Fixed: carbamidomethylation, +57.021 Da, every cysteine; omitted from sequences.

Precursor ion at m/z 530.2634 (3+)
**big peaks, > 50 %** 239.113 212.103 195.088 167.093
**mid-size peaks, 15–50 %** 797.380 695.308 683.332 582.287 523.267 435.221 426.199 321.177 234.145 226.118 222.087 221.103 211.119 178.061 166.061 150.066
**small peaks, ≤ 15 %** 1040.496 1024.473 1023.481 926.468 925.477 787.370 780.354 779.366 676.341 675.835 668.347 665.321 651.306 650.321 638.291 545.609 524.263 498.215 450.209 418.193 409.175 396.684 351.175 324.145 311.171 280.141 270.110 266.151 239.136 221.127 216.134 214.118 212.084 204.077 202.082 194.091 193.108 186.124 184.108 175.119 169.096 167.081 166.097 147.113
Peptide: THPNVDKNTFNSSK
Match confidence: confident
Modified residues: none | Elemental formula: C67H105N21O24 | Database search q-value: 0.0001 | Source protein: Coatomer subunit delta (MMYC01_203060, A0A175W5N8) | Position in protein: 331-344 | Stretches of unproven order: T1-H2, P3-N4
Peak labels:
y(1): 147.113
y(2): 234.145
y(3): 321.177
y(4): 435.221
y(5): 582.287
y(6): 683.332
y(7): 797.380
y(8): 925.477
y(9): 1040.496
y(12)(2+): 675.835
b(2): 239.113
b(4): 450.209
y(2)-18: 216.134
y(4)-17: 418.193
y(6)-18: 665.321
y(7)-18: 779.366
y(7)-17: 780.354
y(9)-17: 1023.481
b(2)-18: 221.103
b(6)-17(2+): 324.145
a(2): 211.119
parent-18(3+): 524.263
int(PNV): 311.171
int(PNVD): 426.199
y(12)(2+) iso1: 676.341
Likely also present: AAHAM[+15.9949]ENGPGDYNAR [z=3] - y(1) 175.119, b(3) 280.141, b(4) 351.175, b(5) 498.215, y(5) 638.291, y(6) 695.308

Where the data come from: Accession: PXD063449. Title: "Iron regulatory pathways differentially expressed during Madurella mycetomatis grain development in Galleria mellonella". The sample material stems from Madurella mycetomatis. Conditions of this sample: strain: MM55; material: mycelia; treatment: iron limitation; time: 7 days; medium: iron-deplete yeast nitrogen base with glucose and glutamine, pH 6.5; extract: SDS lysate, FASP tryptic digest. The peptides result from digestion with trypsin. Data were collected with HCD fragmentation on Q Exactive.